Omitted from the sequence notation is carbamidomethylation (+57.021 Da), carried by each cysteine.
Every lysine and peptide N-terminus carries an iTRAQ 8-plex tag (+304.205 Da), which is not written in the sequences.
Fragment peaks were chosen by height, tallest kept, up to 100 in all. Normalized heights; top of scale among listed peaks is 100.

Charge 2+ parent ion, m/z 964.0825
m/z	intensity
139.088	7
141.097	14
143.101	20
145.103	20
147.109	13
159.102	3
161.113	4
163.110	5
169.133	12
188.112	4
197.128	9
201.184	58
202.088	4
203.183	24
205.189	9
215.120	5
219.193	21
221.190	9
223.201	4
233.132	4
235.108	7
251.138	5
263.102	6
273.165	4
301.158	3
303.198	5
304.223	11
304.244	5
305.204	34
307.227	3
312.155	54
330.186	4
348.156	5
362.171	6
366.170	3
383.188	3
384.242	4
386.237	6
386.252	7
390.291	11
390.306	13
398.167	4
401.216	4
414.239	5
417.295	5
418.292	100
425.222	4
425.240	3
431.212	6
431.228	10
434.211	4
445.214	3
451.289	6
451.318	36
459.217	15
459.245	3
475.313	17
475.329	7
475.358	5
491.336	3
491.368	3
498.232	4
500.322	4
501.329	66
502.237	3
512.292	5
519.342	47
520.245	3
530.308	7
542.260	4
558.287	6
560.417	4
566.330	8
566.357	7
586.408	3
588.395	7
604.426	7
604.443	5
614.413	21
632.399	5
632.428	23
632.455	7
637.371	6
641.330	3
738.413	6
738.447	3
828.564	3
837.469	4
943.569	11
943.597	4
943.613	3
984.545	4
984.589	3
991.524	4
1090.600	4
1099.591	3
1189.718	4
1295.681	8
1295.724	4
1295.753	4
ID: ITLPVDFVTADK
Est. probability: 99%
PTMs: only the fixed ones
Formula: C75[13C]14H147N19[15N]2O25
Calculated mass: 1926.1287 Da
Error: +11.3 ppm
Share of listed intensity explained: 40%
Cleavages seen: 8 of 11
Protein: Phosphoglycerate kinase 1 (Pgk1, P16617)
Position in protein: 280-291
Protein's organism: Rattus norvegicus
Measured neutral mass: 1926.150 Da
Order not shown by the fragments: P4-V5, F7-V8, A10-D11
Ions assigned: y1 at 451.318 | y3 at 637.371 | y7 at 1099.591 | y9 at 1295.724 | b1 at 418.292 | b2 at 519.342 | b3 at 632.428 | b5 at 828.564 | b6 at 943.569 | b8 at 1189.718 | b2-H2O at 501.329 | b3-H2O at 614.413 | a1 at 390.306 | a3 at 604.426 | PVD internal at 312.155 | VDF internal at 362.171 | LPVD internal at 425.240

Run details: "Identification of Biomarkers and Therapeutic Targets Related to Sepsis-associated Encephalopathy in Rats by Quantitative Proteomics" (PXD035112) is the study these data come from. The sample is from Rattus norvegicus. Whole brains (3 pooled per tube) lysed in SDS buffer, reduced, alkylated, trypsin digested, iTRAQ 8-plex labelled, high-pH reversed-phase fractionated into 12 fractions, nano-LC C18 with data-dependent acquisition on a TripleTOF 5600. Recorded for this sample: strain: Sprague-Dawley; material: whole brain tissue; time: 24 h after surgery; mixed groups: cecal ligation and puncture sepsis and sham surgery. Protein cleavage by trypsin. Analysis was carried out on TripleTOF 5600.